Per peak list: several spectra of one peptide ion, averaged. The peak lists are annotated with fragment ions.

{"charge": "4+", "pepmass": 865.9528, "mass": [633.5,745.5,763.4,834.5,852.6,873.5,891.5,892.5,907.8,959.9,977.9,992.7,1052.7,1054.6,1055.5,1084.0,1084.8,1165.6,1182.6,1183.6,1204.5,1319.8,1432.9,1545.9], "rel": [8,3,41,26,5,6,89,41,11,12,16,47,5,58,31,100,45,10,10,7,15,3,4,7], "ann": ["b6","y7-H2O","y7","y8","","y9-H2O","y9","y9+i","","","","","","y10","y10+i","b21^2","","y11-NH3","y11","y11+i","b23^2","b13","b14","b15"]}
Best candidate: ILGVHIM[Oxidation]APNAGEIIHEAVIALQYGASSEDVAR
Probability correct: 0.90
Mods: oxidation on M7 | Elemental formula: C152H246N42O48S | Matched intensity: 77% | Stretches of unproven order: I1-I6, M7-E13, H16-A21, S27-R33

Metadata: The biological source of the sample is Zea mays. Fragmentation method: HCD. Fragment m/z values are accurate only to about 0.5.